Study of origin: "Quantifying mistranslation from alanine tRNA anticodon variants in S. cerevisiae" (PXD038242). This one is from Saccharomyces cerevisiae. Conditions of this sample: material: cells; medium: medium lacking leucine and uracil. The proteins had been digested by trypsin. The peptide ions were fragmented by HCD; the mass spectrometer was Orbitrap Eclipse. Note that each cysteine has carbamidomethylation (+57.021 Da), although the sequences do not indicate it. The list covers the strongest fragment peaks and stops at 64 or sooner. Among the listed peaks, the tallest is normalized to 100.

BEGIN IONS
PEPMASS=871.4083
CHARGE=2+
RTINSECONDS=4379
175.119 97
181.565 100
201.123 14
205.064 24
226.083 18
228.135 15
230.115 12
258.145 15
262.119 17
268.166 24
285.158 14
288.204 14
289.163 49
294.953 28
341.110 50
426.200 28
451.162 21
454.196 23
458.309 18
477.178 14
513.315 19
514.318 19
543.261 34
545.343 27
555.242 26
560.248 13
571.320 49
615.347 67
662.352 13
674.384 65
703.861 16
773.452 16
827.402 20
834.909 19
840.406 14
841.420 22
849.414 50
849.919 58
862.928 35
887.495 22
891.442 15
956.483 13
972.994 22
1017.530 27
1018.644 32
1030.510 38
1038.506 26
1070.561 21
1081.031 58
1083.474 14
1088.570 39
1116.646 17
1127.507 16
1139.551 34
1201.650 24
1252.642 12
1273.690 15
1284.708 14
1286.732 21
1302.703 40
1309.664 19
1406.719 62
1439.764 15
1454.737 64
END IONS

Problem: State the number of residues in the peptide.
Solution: Residue count: 15.

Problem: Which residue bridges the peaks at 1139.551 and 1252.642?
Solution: The peaks are 113.091 apart, matching leucine or isoleucine (L/I) with residue mass 113.084.

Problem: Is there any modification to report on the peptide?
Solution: Yes. Reportable: oxidation on M2.

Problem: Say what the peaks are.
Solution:
175.119 y1 +R
891.442 y7
1038.506 y8 +F
1139.551 y9 +T
1252.642 y10 +L
1309.664 y11 +G
1406.719 y12 +P
703.861 y12²⁺
205.064 b2 +GM[+15.9949]

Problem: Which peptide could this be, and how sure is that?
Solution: GM[+15.9949]MPGLTFSNELICR - fairly high, 85% or GMM[+15.9949]PGLTFSNELICR - very low, 10%
The peaks do not settle the modification site.

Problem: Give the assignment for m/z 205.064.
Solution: m/z 205.064 = b2; the first 2 residues (GM), charge 1+.